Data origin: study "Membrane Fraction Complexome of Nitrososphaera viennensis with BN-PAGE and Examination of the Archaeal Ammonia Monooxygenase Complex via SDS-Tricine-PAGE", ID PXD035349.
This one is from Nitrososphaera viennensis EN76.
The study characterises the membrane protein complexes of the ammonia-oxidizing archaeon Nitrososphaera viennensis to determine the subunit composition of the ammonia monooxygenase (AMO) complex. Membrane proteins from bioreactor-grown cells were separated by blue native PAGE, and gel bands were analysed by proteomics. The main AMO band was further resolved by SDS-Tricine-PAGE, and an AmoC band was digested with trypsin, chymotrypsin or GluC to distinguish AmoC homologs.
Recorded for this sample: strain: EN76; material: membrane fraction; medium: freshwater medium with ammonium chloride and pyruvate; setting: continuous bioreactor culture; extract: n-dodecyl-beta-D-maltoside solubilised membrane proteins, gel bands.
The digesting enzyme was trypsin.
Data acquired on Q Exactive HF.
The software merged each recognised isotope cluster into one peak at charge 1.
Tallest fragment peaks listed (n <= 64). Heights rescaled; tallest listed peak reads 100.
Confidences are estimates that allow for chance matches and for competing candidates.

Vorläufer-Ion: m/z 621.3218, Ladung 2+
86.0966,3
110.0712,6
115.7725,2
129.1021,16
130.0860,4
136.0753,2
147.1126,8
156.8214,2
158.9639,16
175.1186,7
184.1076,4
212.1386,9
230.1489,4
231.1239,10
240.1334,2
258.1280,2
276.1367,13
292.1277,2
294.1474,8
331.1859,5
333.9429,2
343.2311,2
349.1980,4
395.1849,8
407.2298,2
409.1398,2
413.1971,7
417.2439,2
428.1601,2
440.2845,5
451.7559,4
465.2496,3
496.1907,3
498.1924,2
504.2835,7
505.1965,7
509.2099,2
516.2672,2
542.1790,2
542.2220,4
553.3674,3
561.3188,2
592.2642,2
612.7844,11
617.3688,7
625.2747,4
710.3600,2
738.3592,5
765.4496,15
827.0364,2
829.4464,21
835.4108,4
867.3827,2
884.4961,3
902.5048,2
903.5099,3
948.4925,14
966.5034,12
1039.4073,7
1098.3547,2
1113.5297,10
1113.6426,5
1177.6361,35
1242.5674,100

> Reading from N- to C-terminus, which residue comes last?
Lysine [K].

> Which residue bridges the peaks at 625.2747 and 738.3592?
The separation is 113.0845, consistent with leucine or isoleucine (L/I) at residue mass 113.0841.

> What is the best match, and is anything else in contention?
M[Oxidation]KHPDLPLM[Oxidation]K
Probability correct: 99%

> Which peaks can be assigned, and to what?
86.0966,imm L/I
110.0712,imm H
129.1021,y1-H2O
130.0860,y1-NH3
147.1126,y1
212.1386,b2-CH4SO
230.1489,y2-CH4SO
258.1280,b2-H2O
276.1367,b2
294.1474,y2
343.2311,y3-CH4SO
349.1980,b3-CH4SO
395.1849,b3-H2O
407.2298,y3
413.1971,b3
440.2845,y4-CH4SO
504.2835,y4
553.3674,y5-CH4SO
617.3688,y5
625.2747,b5
710.3600,a6
738.3592,b6
765.4496,y7-CH4SO
829.4464,y7
835.4108,b7
884.4961,b8-CH4SO
902.5048,y8-CH4SO
903.5099,y8-CH4SO 13C
948.4925,b8
966.5034,y8

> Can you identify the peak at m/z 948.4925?
At m/z 948.4925 the ion is b8, which denotes the first 8 residues (MKHPDLPL), charge 1+.

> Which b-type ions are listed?
b2, b3, b5, b6, b7 and b8.